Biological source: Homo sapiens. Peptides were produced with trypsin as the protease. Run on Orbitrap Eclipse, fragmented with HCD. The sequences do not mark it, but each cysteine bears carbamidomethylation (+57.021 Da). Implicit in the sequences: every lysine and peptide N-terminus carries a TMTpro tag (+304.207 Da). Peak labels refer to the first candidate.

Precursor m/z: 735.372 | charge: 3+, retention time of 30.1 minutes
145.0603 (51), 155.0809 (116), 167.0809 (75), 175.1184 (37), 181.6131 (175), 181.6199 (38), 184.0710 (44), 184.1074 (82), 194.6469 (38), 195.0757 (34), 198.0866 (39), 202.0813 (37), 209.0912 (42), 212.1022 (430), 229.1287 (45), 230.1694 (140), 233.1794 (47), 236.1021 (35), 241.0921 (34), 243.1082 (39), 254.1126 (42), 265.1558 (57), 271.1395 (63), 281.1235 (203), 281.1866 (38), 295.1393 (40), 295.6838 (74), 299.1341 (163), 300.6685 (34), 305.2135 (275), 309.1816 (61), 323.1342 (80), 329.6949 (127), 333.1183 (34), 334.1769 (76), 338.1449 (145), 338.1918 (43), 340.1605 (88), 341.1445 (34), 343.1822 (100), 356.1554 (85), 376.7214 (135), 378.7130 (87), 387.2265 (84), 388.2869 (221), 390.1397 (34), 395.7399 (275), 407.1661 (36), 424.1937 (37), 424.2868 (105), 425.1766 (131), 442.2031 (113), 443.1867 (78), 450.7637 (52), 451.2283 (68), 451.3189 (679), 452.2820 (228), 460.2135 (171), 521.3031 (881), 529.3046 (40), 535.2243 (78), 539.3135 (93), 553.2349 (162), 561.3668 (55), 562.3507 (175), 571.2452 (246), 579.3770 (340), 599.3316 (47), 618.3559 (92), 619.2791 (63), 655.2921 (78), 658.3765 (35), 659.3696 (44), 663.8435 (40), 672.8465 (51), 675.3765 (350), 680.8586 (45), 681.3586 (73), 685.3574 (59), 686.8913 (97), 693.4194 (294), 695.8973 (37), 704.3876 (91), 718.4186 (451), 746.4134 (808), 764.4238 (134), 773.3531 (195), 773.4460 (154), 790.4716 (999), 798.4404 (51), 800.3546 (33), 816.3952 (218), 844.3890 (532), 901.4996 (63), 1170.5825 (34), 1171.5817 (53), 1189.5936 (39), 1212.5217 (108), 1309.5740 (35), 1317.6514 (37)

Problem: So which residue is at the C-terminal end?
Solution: Lysine, symbol K.

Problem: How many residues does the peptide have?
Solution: It has 16 residues.

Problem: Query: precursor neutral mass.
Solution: A neutral mass of 2203.094 Da follows from (m/z − 1.00728) × 3.

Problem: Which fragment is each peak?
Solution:
mz,ion
451.3189,y1
579.3770,y2
693.4194,y3
790.4716,y4
395.7399,y4(2+)
680.8586,y11(2+)
452.2820,b1
619.2791,b2
773.3531,b4
844.3890,b5
561.3668,y2-H2O
562.3507,y2-NH3
773.4460,y4-NH3
387.2265,y4-NH3(2+)
901.4996,y5-NH3
521.3031,b2-H3PO4
618.3559,b3-H3PO4
675.3765,b4-H3PO4
746.4134,b5-H3PO4
424.2868,a1
816.3952,a5
145.0603,int. GS
155.0809,int. PG
184.0710,int. GGS-H2O
184.1074,int. PN-CO
202.0813,int. GGS
212.1022,int. PN
243.1082,int. NQ
299.1341,int. PGGS
340.1605,int. QPN
356.1554,int. PGGSG
443.1867,int. PGGSGS
305.2135,cleaved tag
681.3586,y11(2+) M+1

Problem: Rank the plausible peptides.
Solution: FS[Phospho]PGAPGGSGSQPNQK
Probability: 0.99

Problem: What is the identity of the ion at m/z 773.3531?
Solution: The identity of the m/z 773.3531 peak is b4: the first 4 residues (FSPG), charge 1+.

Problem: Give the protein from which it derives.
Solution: Zyxin (ZYX, Q15942), residues 280 to 295.

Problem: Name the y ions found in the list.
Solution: y1, y2, y3, y4 and y11.